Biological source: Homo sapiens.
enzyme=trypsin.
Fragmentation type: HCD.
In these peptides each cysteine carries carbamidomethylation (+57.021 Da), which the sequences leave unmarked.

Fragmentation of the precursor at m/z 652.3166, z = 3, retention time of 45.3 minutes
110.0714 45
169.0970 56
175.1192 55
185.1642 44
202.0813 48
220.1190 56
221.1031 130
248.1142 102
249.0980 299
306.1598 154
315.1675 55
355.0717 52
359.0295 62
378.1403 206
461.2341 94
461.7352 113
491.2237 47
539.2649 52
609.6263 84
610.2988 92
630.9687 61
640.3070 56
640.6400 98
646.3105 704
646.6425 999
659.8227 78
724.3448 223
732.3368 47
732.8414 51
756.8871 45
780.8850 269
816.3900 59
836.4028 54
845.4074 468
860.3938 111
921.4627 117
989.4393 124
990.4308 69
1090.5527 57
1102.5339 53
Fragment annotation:
y1 175.1192
y2 306.1598
y10++ 659.8227
y11++ 724.3448
y12++ 780.8850
y13++ 845.4074
y14+++ 609.6263
y13-H2O++ 836.4028
b2-H2O 248.1142
b2-NH3 249.0980
b3-NH3 378.1403
b4-NH3 491.2237
b13-H2O++ 816.3900
prec-H2O+++ 646.3105
prec-NH3+++ 646.6425
immonium H 110.0714
Proposed peptide: QHEIEELNRELEEMR
Match confidence: 0.90
Modified residues: none; Chemical formula: C80H131N25O30S; Error: +3.3 ppm; Backbone bonds with an ion: 7 of 14; Protein match: A-kinase anchor protein 9 (AKAP9, Q99996); Location: 168-182; Measured neutral mass: 1953.928 Da